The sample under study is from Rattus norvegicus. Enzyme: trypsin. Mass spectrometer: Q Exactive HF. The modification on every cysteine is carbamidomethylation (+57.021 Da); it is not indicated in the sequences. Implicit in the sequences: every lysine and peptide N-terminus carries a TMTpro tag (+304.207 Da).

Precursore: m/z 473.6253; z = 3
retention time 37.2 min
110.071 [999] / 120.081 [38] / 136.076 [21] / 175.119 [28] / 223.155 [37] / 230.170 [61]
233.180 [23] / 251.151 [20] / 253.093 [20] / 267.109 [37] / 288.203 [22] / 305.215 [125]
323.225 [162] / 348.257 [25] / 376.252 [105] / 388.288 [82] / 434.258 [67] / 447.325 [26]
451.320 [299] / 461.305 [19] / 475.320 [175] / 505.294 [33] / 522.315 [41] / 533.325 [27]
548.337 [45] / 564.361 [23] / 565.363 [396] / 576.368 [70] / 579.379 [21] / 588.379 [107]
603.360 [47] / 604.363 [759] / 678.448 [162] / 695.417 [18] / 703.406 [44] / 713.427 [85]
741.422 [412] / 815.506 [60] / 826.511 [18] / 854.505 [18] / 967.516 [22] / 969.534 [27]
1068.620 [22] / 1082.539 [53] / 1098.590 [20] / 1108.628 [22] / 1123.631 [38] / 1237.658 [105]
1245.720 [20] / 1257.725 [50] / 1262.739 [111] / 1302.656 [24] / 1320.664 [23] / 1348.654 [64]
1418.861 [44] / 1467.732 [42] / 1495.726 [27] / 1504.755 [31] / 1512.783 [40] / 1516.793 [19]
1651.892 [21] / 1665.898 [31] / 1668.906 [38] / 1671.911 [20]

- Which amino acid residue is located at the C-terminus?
  It is lysine (K).

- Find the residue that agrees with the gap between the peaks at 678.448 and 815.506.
  Taking the difference yields 137.058, in agreement with histidine (H), residue mass 137.059.

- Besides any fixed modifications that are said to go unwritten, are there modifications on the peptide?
  Nope.

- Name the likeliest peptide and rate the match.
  {"AVEHINK": 0.99}

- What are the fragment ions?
    110.071 imm H
  223.155 int(HI-CO)
  251.151 int(HI)
  267.109 int(EH)
  305.215 whole tag
  348.257 a1+
  376.252 b1+
  447.325 a2+
  451.320 y1+
  475.320 b2+
  522.315 y6++
  548.337 y2-NH3+
  565.363 y2+
  576.368 a3+
  604.363 b3+
  678.448 y3+
  713.427 a4+
  741.422 b4+
  815.506 y4+
  826.511 a5+
  854.505 b5+
  1418.861 precursor+

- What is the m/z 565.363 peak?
  The m/z 565.363 peak is y2+, meaning the last 2 residues (NK), charge 1+.

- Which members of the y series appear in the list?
  y1, y2, y3, y4 and y6.

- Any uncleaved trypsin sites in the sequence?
  The peptide contains none.

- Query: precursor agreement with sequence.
  theoretical_mz=473.6252; error=+0.2 ppm.